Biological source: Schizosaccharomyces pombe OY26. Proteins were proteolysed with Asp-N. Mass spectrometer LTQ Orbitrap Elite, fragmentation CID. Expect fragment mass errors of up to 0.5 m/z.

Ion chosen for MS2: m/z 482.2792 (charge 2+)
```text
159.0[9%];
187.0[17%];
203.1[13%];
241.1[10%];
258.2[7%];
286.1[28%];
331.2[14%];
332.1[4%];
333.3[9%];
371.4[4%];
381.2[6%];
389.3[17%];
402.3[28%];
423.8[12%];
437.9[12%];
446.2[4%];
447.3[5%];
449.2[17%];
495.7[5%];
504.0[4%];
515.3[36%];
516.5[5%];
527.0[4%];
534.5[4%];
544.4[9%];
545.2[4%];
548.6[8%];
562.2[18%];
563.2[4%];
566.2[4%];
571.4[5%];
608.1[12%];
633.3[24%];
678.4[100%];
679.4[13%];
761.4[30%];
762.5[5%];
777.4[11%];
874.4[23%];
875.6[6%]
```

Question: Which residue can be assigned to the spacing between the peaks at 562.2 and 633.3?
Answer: The spacing comes out at 71.1. That corresponds to alanine (A), residue mass 71.0.

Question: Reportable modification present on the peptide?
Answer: No, there is none to report.

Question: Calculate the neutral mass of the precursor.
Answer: Neutral mass = 2 × (m/z − 1.00728) = 962.544 Da.

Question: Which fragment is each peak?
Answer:
203.1  y2 +LA
331.2  y3 +K
402.3  y4 +A
515.3  y5 +L
678.4  y6 +Y
777.4  y7 +V
389.3  y7(2+)
187.0  b2 +DA
286.1  b3 +V
449.2  b4 +Y
562.2  b5 +L
633.3  b6 +A
761.4  b7 +K
874.4  b8 +L
437.9  b8(2+)
159.0  a2
563.2  b5 M+1
679.4  y6 M+1
762.5  b7 M+1
875.6  b8 M+1

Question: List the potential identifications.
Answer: DAVYLAKLA
Confidence in the match: near certain, 99%

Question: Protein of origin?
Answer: Checkpoint signal transducer rad24 (rad24, P42656), residues 8 to 16.

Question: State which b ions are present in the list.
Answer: b2, b3, b4, b5, b6, b7 and b8.

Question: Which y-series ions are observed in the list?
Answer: y2, y3, y4, y5, y6 and y7.